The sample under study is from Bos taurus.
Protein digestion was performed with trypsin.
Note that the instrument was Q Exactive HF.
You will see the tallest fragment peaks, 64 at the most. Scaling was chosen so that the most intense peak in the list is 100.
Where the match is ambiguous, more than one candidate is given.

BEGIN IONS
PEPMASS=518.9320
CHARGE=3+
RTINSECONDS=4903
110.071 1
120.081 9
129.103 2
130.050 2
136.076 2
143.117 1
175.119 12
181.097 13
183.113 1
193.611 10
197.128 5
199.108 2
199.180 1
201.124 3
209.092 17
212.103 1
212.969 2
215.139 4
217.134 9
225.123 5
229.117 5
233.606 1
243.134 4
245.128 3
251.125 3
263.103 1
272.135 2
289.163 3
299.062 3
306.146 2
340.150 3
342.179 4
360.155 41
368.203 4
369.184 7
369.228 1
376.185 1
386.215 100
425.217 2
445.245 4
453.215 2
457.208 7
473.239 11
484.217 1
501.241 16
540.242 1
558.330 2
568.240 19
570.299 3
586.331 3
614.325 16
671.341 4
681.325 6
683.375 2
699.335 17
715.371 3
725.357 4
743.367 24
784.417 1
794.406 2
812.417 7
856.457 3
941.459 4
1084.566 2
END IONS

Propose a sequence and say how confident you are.
1. EPPFDLIELDPNR, confident, 99%

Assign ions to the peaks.
386.215 [y3]; 360.155 [internal PFD]; 743.367 [y6]; 568.240 [b5-H2O]; 699.335 [b6]; 209.092 [b2-H2O]; 614.325 [y5]; 501.241 [y4]; 175.119 [y1]; 473.239 [internal PFDL]; 193.611 [y3++]; 120.081 [imm(F)]; 217.134 [internal PF-CO]; 457.208 [internal PPFD]; 812.417 [b7]; 369.184 [y3-NH3]; 681.325 [b6-H2O]; 229.117 [internal DL]; 225.123 [internal IE-H2O]; 725.357 [y6-H2O]; 215.139 [internal IE-CO]; 342.179 [internal PPF]; 243.134 [internal IE]; 941.459 [b8]; 368.203 [y3-H2O]; 671.341 [a6]; 289.163 [y2]; 201.124 [internal DL-CO]; 856.457 [y7]; 245.128 [internal PF]; 251.125 [y4++]; 715.371 [internal PFDLIE]; 306.146 [b3-H2O]; 272.135 [y2-NH3]; 683.375 [internal PPFDLI]; 199.108 [a2]; 794.406 [b7-H2O]; 1084.566 [y9]; 453.215 [b4-H2O]; 212.103 [internal PN]; 484.217 [y4-NH3]; 376.185 [internal FDL]; 263.103 [internal FD]